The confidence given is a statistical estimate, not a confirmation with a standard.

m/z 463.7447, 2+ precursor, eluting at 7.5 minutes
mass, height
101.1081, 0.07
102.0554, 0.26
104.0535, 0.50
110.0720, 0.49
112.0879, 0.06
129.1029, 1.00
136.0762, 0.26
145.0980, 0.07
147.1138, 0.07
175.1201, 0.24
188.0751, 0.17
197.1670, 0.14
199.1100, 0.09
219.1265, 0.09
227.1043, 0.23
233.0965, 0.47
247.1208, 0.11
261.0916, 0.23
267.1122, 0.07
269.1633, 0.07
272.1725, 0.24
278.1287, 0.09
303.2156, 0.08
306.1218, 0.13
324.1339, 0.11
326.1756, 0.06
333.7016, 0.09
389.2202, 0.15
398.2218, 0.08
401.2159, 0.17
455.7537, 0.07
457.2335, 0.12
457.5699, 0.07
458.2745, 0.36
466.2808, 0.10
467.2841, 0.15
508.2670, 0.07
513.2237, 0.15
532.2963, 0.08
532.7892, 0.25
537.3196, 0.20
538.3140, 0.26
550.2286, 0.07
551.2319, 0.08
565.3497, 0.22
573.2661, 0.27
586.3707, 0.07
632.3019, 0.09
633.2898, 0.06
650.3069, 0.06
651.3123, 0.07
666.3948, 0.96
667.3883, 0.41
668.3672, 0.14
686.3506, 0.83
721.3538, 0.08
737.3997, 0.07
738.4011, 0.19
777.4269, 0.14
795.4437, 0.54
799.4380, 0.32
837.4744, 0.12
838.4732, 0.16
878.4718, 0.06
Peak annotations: 147.1138: y1 +K | 565.3497: y4 +YRV | 666.3948: y5 +T | 333.7016: y5^2 | 795.4437: y6 +E | 398.2218: y6^2 | 261.0916: b2 +ME | 129.1029: y1-H2O | 777.4269: y6-H2O | 389.2202: y6-H2O^2 | 233.0965: a2 | 101.1081: K immonium | 102.0554: E immonium | 104.0535: M immonium | 112.0879: R-NH3 immonium | 136.0762: Y immonium
Assignment: METYRVK (very likely)
Modified residues: none; Formula: C40H67N11O12S; Calculated monoisotopic mass: 925.4691 Da; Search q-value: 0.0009; Source protein: Looped-hinge helix DNA binding domain, AbrB (DEACI_1299, A0A8S0XB15); Taxon: Acididesulfobacillus acetoxydans; Observed mass: 925.475 Da; Residues whose order the peaks leave open: Y4-V6
Further peaks fit a co-eluting peptide: EGHPEVAEAYKR (3+), giving 175.1201: y1 | 303.2156: y2 | 324.1339: b3 | 466.2808: y3 | 537.3196: y4 | 550.2286: b5 | 737.3997: y6

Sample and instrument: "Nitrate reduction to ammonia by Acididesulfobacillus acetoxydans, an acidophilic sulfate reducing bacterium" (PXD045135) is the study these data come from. Source organism: Acididesulfobacillus acetoxydans. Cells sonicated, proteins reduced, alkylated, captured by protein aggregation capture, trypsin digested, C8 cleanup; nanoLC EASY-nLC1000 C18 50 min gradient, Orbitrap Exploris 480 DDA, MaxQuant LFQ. Experimental condition: strain: DSM 29876; material: cells; medium: anoxic basal medium with glycerol and yeast extract; time: mid-exponential phase; treatment: sulfate as electron acceptor (20 mM sulfate). The digesting enzyme was trypsin. Peptides were fragmented with HCD and the spectra were recorded on Orbitrap Exploris 480.